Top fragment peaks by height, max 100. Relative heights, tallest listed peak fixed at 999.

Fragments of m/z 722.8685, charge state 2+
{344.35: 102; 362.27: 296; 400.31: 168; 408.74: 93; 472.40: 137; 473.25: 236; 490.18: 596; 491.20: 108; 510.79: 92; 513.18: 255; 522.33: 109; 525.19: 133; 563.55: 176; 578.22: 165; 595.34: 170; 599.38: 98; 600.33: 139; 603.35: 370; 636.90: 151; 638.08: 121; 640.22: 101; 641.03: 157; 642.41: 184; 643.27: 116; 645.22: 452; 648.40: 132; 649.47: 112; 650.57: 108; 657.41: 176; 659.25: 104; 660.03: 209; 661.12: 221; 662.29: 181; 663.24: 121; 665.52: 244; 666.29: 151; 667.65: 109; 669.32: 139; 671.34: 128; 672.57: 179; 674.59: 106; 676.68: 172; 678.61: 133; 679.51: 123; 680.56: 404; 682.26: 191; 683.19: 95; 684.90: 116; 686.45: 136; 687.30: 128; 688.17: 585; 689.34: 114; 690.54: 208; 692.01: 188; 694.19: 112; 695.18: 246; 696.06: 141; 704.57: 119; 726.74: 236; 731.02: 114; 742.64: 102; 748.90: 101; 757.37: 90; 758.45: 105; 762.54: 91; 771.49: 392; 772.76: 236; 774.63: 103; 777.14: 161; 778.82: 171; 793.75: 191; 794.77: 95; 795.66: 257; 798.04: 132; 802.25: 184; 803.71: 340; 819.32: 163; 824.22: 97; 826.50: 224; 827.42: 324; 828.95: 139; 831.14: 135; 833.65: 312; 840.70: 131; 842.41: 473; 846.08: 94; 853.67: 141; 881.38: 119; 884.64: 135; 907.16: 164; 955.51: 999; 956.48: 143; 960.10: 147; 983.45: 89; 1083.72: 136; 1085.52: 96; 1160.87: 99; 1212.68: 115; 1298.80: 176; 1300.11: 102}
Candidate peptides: {"(carb)-LQDLEEALQQSK": "90%"}
Modified residues: carbamylation on the N-terminus
Molecular formula: C60H101N17O24
Precursor mass error: +1.3 ppm
Explained intensity: 28%
Bonds covered: 9 of 11
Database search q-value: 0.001
Protein match: Keratin, type II cytoskeletal 1b (KRT77, Q7Z794)
Taxon: Homo sapiens
Neutral mass: 1443.722 Da
Order not shown by the fragments: Q2-D3, Q10-S11
Identified fragments: 362.27 = y3, 400.31 = b3, 490.18 = y4, 491.20 = y4 13C, 513.18 = b4, 603.35 = y5, 642.41 = b5, 645.22 = y11++, 674.59 = y6, 771.49 = b6, 803.71 = y7, 842.41 = b7, 955.51 = b8, 956.48 = b8 13C, 1298.80 = b11

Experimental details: This one is from Homo sapiens. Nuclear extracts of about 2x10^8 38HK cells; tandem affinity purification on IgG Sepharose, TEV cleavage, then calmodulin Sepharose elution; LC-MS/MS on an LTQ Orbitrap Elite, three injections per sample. Experimental condition: strain: 38HK (HPV38 E6/E7-transformed keratinocytes); material: nuclear protein extract; extract: tandem affinity purification (IgG then calmodulin). Protein digestion was performed with trypsin. Precursors were fragmented using CID; instrument: LTQ Orbitrap Elite. Expect fragment mass errors of up to 0.5 m/z.